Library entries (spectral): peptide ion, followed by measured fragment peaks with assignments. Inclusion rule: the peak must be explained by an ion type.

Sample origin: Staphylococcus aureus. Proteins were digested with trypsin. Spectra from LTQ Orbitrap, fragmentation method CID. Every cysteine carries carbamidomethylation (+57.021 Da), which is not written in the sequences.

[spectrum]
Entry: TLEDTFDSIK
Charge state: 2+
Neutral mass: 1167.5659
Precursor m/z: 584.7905
ProductMz;intensity;annotation
187.144;1422;a_2
215.139;1170;b_2
344.183;339;b_3
347.230;236;y_3
459.210;238;b_4
462.257;386;y_4
468.720;107;y_8-H2O++
477.725;163;y_8++
534.267;294;y_9++
560.257;249;b_5
575.786;1298;prec-H2O++
609.325;561;y_5
707.325;115;b_6
710.373;584;y_6
822.352;190;b_7
825.400;2429;y_7
936.431;739;y_8-H2O
954.441;10000;y_8
1004.456;107;b_9-H2O
1022.467;141;b_9
ID confidence: 0.99

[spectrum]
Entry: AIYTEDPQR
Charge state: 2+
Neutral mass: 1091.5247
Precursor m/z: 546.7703
ProductMz;intensity;annotation
175.119;329;y_1
185.128;578;b_2
348.192;834;b_3
400.230;1678;y_3
445.703;440;y_7-H2O++
446.206;468;y_7-H2O++ M+1
449.240;1107;b_4
454.709;8267;y_7++
511.251;570;y_8++
511.749;596;y_8++ M+1
515.257;3175;y_4
537.765;10000;prec-H2O++
560.271;788;b_5-H2O
578.282;1620;b_5
644.300;2717;y_5
675.298;331;b_6-H2O
693.309;1264;b_6
745.347;4039;y_6
908.410;8313;y_7
ID confidence: 0.99

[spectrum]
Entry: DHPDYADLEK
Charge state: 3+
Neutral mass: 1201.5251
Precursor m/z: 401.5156
ProductMz;intensity;annotation
136.076;409;Imm-Y
252.637;2240;y_4++
276.156;392;y_2
288.156;1944;y_5++
314.622;776;b_5++
341.135;1525;b_6-H2O++
369.687;471;y_6++
389.240;1738;y_3
395.512;1232;prec-H2O+++
464.195;382;b_8++
464.699;439;b_8++ M+1
465.174;657;b_4
504.267;10000;y_4
528.717;420;b_9++
575.304;1769;y_5
628.237;4001;b_5
699.274;1079;b_6
ID confidence: 0.99

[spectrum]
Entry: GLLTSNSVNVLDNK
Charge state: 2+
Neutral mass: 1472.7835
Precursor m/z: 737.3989
ProductMz;intensity;annotation
261.156;1879;y_2
376.184;4045;y_3
489.268;7056;y_4
588.336;1851;y_5
595.807;1190;y_11++
652.347;3904;y_12++
702.379;6274;y_6
728.395;7417;prec-H2O++
728.893;10000;prec-NH3++
755.397;1644;b_8-NH3
772.421;1628;b_8
801.447;2727;y_7
888.480;3550;y_8
967.520;1192;b_10-H2O
968.510;2559;b_10-NH3
985.533;4961;b_10
1002.525;3914;y_9
1080.606;2583;b_11-H2O
1089.555;4963;y_10
1098.617;4524;b_11
1190.601;5845;y_11
1213.641;3708;b_12
ID confidence: 0.99